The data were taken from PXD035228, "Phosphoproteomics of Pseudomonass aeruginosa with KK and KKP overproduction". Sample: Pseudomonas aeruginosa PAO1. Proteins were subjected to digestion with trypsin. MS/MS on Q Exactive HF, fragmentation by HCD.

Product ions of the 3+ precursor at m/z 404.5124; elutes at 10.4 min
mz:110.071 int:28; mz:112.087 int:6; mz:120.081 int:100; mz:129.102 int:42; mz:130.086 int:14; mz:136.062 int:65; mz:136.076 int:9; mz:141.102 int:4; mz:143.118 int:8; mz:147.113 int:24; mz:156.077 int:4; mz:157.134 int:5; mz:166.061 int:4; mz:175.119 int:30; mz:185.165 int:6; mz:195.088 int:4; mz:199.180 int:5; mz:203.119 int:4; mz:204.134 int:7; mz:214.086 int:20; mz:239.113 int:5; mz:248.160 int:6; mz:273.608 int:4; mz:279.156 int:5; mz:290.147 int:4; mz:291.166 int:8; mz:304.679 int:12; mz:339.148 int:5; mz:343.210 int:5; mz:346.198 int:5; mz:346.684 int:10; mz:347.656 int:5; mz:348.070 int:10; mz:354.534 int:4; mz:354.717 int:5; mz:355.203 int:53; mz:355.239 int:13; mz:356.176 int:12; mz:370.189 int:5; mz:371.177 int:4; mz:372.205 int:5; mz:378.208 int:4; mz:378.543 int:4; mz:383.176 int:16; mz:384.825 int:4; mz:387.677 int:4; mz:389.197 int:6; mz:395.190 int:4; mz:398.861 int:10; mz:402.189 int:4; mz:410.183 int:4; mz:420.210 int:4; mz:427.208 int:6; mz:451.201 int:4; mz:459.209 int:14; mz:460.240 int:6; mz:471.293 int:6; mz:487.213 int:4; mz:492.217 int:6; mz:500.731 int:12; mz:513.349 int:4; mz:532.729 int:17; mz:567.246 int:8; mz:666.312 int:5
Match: FM[+15.9949]NHVM[+15.9949]ESGK
Confidence: 0.99
Matched intensity: 44%
Bond coverage: 9 of 9
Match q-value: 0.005
Organism: Pseudomonas aeruginosa
Order taken from the database: none
Assignments: 147.113 -> y(1), 204.134 -> y(2), 291.166 -> y(3), 420.210 -> y(4), 567.246 -> y(5), 666.312 -> y(6), 402.189 -> y(7)++, 459.209 -> y(8)++, 532.729 -> y(9)++, 273.608 -> b(4)++, 129.102 -> y(1)-H2O, 130.086 -> y(1)-NH3, 370.189 -> y(7)-CH4SO++, 427.208 -> y(8)-CH4SO++, 500.731 -> y(9)-CH4SO++, 383.176 -> p-CH4SO+++, 110.071 -> immonium H, 120.081 -> immonium F